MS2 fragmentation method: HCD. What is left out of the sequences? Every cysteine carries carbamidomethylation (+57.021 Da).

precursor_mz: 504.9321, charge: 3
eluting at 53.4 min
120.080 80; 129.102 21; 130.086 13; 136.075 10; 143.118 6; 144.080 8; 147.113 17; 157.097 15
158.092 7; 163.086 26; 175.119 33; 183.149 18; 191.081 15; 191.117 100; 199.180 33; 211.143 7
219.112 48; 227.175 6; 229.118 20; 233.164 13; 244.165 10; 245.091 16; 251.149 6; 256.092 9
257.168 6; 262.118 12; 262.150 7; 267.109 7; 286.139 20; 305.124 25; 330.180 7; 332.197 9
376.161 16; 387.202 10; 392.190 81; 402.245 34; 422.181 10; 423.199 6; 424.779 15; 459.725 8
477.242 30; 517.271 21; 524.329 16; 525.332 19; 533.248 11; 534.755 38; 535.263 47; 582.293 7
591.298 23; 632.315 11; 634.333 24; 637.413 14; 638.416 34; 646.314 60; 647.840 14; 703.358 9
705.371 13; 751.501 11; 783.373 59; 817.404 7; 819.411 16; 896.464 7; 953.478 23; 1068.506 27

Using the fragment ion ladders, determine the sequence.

Precursor at m/z 504.9321 and 3+, hence neutral mass 1511.774 Da.

Stepping through the y ions from the C-terminus, beginning from water plus a proton (19.018):
y1 175.119: +156.101 = R
y3 402.245: +227.126 = tentatively A + R, or L/I + N, or Q + V, order unknown
y4 517.271: +115.026 = D
y5 646.314: +129.043 = E
y6 783.373: +137.059 = H
y7 896.464: +113.091 = L/I
y8 953.478: +57.014 = G
y9 1068.506: +115.028 = D
Final y -> MH+: 444.28 = a stretch that the mass alone does not identify

b fragments, read from the N-terminus, starting with one proton (1.007):
b2 219.112: +218.105 = tentatively A + F, order unknown
b3 332.197: +113.085 = L/I

The complement of y 1068.506 lies 113.09 from b 332.197: L/I

These singly charged ions give only part of the sequence: [218.105 Da]LLDGLHED[227.126 Da]R. Mass does not tell L from I, so L stands for either.

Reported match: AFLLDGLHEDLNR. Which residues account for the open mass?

AF accounts for the 218.105 gap (calc. 218.106).
LN accounts for the 227.126 gap (calc. 227.127).
Total: 1511.773 Da calculated, 1511.774 Da from the precursor.

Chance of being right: 99%
Labelled peaks:
175.12 y1
402.25 y3
517.27 y4
646.31 y5
783.37 y6
392.19 y6²⁺
896.46 y7
953.48 y8
477.24 y8²⁺
1068.51 y9
534.76 y9²⁺
591.30 y10²⁺
647.84 y11²⁺
219.11 b2
332.20 b3
158.09 y1-NH3
582.29 y10-H2O²⁺
191.12 a2
199.18 internal-LL-CO
227.18 internal-LL
229.12 internal-LD
251.15 internal-LH
267.11 internal-HE
286.14 internal-LDG
423.20 internal-DGLH
120.08 imm. F